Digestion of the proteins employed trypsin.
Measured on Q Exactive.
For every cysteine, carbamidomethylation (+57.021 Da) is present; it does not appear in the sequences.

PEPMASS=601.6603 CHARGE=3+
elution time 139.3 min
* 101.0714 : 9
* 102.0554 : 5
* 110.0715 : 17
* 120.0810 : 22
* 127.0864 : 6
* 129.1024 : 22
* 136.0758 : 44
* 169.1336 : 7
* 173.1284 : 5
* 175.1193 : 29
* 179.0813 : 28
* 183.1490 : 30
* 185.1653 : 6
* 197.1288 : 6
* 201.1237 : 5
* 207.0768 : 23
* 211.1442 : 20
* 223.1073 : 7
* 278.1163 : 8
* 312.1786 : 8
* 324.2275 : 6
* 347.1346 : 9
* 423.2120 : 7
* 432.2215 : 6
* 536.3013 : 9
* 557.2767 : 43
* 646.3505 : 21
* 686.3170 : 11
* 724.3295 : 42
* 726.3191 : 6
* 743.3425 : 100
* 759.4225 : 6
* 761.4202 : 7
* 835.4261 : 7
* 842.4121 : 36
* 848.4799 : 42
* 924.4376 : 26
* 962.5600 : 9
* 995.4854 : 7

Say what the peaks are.
743.3425 -> y7 | 557.2767 -> y5 | 848.4799 -> b7 | 842.4121 -> y8 | 175.1193 -> y1 | 110.0715 -> imm(H) | 686.3170 -> y6 | 101.0714 -> imm(Q) | 536.3013 -> b4 | 312.1786 -> y2 | 423.2120 -> b3 | 726.3191 -> y7-NH3 | 759.4225 -> y14 2+ | 102.0554 -> imm(E)

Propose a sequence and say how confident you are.
VWHLIQALVGEGSTHR
Probability: 99%

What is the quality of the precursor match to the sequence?
We calculate m/z 601.6602, so the error is +0.2 ppm.

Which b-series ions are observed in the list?
b3, b4 and b7.

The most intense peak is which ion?
mz=743.3425; ion=y7; description=the last 7 residues (GEGSTHR), charge 1+

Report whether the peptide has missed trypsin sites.
Count: 0.